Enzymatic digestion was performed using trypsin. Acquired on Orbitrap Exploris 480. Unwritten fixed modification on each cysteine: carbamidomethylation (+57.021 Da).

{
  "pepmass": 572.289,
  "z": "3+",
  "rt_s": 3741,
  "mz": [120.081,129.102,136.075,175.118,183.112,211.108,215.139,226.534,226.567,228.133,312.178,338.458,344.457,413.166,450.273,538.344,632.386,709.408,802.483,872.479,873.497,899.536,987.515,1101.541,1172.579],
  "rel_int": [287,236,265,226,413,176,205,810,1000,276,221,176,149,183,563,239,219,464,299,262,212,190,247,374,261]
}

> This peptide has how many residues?
It has 15 residues.

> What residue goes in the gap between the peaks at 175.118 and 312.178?
The gap equals 137.060 and corresponds to histidine (H), which has a residue mass of 137.059.

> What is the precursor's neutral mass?
1713.845 Da; that is (m/z − 1.00728) times 3.

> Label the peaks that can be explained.
175.118 y1 | 312.178 y2 | 538.344 y4 | 709.408 y6 | 872.479 y7 | 1101.541 y9 | 1172.579 y10 | 228.133 b2 | 211.108 b2-NH3 | 413.166 b4-NH3 | 136.075 imm(Y)

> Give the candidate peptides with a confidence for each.
LNSDLANDYGNLLHR - 99%

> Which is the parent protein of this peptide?
Methionine--tRNA ligase (metG, A0A172T1M0, Fervidobacterium pennivorans), residues 347 to 361; the same sequence is also encoded elsewhere (other genes: 1).

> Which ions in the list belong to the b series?
b2.

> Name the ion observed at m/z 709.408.
The ion at m/z 709.408 is y6, corresponding to the last 6 residues (GNLLHR), charge 1+.

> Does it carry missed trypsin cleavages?
Missed sites: 0.